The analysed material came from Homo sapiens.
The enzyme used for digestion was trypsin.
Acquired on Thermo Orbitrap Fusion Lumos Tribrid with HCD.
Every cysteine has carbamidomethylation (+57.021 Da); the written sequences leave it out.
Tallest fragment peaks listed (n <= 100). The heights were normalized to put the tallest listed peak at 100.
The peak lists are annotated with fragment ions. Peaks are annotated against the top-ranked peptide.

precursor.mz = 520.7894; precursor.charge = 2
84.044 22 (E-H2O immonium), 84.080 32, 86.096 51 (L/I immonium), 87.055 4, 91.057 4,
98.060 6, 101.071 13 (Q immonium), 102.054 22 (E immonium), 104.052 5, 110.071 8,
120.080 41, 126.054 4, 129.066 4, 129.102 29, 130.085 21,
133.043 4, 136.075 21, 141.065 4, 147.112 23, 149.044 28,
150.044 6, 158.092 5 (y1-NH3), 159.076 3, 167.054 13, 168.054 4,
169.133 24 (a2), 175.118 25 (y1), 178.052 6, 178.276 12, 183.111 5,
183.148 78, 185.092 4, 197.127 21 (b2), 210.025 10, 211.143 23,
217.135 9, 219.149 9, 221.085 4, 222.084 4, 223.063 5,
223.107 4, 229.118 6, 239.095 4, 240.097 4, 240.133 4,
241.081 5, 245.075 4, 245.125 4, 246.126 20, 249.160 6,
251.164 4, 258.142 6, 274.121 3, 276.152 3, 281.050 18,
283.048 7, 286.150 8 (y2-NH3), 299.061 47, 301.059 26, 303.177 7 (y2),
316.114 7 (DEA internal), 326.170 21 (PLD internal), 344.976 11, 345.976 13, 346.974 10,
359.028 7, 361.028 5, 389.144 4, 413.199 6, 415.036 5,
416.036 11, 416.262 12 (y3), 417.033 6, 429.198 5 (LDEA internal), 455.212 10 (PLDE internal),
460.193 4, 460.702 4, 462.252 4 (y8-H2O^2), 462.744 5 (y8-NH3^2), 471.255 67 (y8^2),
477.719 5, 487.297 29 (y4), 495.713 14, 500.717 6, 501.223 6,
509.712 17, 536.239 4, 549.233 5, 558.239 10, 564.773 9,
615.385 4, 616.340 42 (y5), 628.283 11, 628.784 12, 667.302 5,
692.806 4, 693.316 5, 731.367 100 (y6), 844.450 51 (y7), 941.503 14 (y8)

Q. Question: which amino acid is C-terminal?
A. R = arginine.

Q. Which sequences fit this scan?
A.
* VPLDEALQR (99%)

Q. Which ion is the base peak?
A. m/z 731.367 is assigned as y6, that is, the last 6 residues (DEALQR), charge 1+.